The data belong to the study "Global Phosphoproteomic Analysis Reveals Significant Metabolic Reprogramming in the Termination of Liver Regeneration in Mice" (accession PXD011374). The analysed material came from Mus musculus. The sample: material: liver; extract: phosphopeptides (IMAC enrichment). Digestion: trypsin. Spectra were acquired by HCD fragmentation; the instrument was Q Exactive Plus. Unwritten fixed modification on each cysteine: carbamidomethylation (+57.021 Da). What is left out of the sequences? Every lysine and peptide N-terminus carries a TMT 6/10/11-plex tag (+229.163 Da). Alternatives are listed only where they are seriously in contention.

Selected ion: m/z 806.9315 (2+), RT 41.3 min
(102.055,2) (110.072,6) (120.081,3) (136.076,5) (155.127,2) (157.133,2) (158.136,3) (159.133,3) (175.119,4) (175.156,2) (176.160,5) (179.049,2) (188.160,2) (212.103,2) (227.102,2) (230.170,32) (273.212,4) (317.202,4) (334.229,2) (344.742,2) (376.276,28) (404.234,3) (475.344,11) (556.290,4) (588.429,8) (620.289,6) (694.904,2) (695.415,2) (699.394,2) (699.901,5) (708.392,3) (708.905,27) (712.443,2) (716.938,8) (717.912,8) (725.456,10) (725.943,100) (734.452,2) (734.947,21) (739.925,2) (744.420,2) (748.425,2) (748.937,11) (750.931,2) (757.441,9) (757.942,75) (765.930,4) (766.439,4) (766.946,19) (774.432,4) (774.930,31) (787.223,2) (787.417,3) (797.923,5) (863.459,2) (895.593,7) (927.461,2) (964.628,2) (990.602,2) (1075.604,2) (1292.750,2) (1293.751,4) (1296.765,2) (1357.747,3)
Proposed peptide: SSM[+15.9949]S[+79.9663]GLHLVK - 95%
PTMs: oxidation on M3 and phosphorylation on S4
Precursor error: +1.4 ppm
Share of listed intensity explained: 40%
Bond coverage: 6 of 9
Protein: Acetyl-CoA carboxylase 1 (Acaca, Q5SWU9)
Protein positions: 76-85
Taxon: Mus musculus
Stretches of unproven order: M3-S4, G5-H7
Peaks accounted for: 110.072 immonium H | 230.170 intact tag | 317.202 b1 | 376.276 y1 | 404.234 b2 | 475.344 y2 | 588.429 y3 | 620.289 b4-H3PO4 | 757.942 parent-H3PO4 2+ | 774.930 parent-CH4SO 2+ | 797.923 parent-H2O 2+ | 895.593 y6 | 927.461 b7-H3PO4